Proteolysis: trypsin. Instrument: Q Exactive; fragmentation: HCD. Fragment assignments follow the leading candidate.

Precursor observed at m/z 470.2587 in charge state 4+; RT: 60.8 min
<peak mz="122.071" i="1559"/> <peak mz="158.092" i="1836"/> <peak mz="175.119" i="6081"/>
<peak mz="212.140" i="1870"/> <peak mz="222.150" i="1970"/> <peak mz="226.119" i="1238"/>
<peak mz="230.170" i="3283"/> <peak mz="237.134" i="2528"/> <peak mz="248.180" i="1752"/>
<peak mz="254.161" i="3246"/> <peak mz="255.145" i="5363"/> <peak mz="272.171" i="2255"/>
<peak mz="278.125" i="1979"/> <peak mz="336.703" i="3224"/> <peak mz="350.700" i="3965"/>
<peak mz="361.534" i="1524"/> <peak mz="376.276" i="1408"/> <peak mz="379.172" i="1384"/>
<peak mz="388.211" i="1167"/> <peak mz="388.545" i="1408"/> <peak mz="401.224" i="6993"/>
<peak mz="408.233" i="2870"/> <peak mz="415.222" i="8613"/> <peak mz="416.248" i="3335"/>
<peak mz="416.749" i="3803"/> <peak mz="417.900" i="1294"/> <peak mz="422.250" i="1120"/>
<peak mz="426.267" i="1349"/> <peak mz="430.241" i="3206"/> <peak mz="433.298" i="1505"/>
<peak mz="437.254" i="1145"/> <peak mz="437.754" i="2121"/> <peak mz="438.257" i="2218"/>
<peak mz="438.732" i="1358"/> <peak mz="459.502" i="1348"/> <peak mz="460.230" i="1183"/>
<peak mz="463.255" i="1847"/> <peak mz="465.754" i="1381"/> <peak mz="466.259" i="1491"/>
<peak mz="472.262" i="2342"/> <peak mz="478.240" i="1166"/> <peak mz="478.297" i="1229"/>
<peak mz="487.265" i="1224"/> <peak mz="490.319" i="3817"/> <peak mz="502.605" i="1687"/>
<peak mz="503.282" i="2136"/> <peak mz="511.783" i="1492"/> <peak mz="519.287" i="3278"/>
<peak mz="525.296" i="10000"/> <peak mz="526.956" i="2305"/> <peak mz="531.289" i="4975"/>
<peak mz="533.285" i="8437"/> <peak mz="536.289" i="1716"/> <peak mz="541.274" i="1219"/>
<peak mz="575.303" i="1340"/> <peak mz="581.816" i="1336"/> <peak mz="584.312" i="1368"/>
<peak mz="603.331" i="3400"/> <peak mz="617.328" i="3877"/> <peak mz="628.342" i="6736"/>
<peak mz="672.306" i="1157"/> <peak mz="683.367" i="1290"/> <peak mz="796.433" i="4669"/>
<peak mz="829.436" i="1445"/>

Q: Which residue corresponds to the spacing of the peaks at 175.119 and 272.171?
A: Here the gap is 97.052, a match for proline (P) with its residue mass of 97.053.

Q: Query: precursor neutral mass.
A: 1877.006 Da, the result of (m/z minus 1.00728) times 4.

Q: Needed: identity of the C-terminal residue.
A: Arginine (R).

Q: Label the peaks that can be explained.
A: y1 175.119, y2 272.171, y4 430.241, y5 531.289, y6 628.342, y8 796.433, y10^2 525.296, b2^2 222.150, b4^2 350.700, b5 829.436, b5^2 415.222, b7^3 361.534, b12^3 502.605, b13^3 536.289, y1-NH3 158.092, y2-H2O 254.161, y2-NH3 255.145, b2-NH3 426.267, b4-NH3 683.367, b7-NH3^2 533.285, b8-NH3^2 581.816, b9-NH3^2 617.328, precursor-H2O^4 465.754, internal PRPA 422.250, tag ion 230.170

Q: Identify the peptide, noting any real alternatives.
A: [TMT6plex]-GRQEEPRPAPTGTPR (prob. 0.99)

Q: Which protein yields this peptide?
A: LisH domain-containing protein ARMC9 (ARMC9, Q7Z3E5), residues 724 to 738.

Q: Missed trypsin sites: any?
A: 1, C-terminal to R2.

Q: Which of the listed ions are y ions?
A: y1, y2, y4, y5, y6, y8 and y10.

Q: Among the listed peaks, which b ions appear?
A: b2, b4, b5, b7, b12 and b13.